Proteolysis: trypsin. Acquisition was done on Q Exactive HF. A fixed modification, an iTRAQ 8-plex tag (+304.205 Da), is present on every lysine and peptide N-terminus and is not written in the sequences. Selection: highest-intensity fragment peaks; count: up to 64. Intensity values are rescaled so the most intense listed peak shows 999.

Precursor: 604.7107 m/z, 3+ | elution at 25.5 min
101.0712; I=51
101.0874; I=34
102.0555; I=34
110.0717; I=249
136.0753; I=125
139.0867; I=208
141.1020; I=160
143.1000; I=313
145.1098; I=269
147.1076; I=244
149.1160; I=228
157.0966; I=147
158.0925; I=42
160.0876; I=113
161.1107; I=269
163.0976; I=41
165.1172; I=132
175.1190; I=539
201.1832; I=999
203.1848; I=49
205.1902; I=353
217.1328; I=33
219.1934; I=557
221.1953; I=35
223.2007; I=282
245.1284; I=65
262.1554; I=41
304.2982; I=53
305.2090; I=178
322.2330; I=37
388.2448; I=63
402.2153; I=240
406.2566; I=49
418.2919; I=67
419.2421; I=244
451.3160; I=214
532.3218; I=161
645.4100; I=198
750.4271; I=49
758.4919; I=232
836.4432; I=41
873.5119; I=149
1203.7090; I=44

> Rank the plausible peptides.
TTKDIILPFR - 99%

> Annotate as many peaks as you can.
y1 175.1190
y3 419.2421
y3-NH3 402.2153
y6 758.4919
y5 645.4100
y4 532.3218
y7 873.5119
b1 406.2566
y1-NH3 158.0925

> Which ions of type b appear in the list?
b1.